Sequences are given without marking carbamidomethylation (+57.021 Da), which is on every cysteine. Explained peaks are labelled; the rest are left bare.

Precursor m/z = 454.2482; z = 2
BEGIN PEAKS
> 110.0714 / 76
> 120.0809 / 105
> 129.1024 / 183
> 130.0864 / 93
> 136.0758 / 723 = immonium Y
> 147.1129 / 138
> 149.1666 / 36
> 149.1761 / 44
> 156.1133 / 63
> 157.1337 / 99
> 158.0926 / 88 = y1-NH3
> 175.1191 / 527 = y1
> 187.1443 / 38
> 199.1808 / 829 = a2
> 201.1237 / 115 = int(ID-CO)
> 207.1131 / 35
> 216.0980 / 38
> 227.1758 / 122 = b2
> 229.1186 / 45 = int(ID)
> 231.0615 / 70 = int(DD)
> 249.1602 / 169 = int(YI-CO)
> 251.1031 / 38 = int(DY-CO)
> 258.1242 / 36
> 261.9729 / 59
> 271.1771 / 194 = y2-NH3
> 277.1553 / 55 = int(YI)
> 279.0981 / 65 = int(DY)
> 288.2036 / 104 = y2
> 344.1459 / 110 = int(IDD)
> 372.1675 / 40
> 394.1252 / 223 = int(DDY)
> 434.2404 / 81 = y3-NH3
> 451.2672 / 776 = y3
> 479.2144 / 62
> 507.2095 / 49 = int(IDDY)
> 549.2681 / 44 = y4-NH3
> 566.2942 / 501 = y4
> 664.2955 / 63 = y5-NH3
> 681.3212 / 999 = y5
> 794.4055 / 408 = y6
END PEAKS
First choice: IIDDYIR
Posterior probability: 0.99
Could also be: n/a
PTMs: none
Mass error: +0.8 ppm
Share of listed intensity explained: 85%
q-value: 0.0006
Organism: Fusobacterium nucleatum
Neutral mass: 906.482 Da
Residues whose order the peaks leave open: none

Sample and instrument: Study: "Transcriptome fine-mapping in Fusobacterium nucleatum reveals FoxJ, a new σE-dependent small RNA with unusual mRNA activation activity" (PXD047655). Organism(s): Fusobacterium nucleatum subsp. nucleatum ATCC 23726. The proteins were cleaved with trypsin. Spectra were recorded on Orbitrap Fusion using HCD fragmentation.